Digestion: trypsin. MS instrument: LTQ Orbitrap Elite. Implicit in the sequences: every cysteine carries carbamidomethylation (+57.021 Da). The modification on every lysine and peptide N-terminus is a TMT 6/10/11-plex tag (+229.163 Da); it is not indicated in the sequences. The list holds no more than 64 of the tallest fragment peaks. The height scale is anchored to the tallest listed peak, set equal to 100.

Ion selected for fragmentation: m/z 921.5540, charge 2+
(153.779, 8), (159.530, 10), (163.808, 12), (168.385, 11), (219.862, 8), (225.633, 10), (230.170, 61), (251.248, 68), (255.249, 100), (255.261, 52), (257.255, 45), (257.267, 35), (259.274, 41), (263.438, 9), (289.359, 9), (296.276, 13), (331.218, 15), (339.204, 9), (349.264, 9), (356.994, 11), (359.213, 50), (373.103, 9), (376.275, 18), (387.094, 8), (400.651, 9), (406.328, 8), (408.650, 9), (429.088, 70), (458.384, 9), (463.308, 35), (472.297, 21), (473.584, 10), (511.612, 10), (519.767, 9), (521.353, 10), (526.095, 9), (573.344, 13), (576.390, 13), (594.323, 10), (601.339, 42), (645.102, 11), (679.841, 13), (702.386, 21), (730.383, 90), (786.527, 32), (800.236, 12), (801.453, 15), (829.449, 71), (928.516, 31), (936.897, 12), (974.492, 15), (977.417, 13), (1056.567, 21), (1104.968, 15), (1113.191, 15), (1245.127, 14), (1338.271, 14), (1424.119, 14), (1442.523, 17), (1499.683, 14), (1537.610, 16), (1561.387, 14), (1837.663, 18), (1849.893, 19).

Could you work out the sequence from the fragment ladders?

The neutral mass calculated from the precursor m/z 921.5540 and charge 2+ is 1841.093 Da.

Reading from the C-terminal end, the y series starts at water plus a proton (19.018):
y1 376.275: +357.257 = K(+229.16)
y2 463.308: +87.033 = S
y3 576.390: +113.082 = L/I
y5 786.527: +210.137 = a gap that may be L/I + P (this step gives no order)
Delta mass, final y ion to intact peptide (MH+): 1055.57 = a gap, left open

In the b series, reading runs from the N-terminus and begins at a proton (1.007):
b1 359.213: +358.206 = E with the terminal +229.16
b2 472.297: +113.084 = L/I
b3 601.339: +129.042 = E
b4 730.383: +129.044 = E
b5 829.449: +99.066 = V
b6 928.516: +99.067 = V
b7 1056.567: +128.051 = Q

These singly charged ions give only part of the sequence: ELEEVVQ{210.137}LSK. Mass does not tell L from I, so L stands for either.

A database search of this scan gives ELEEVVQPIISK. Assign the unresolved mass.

PI weighs 210.137, for the gap of 210.137.
The peptide's calculated mass is 1841.092 Da.

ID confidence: 0.99
Matched peaks: 376.275: y1 | 463.308: y2 | 576.390: y3 | 786.527: y5 | 359.213: b1 | 472.297: b2 | 601.339: b3 | 730.383: b4 | 829.449: b5 | 928.516: b6 | 1056.567: b7 | 331.218: a1 | 573.344: a3 | 702.386: a4 | 801.453: a5 | 339.204: internal QPI | 230.170: cleaved tag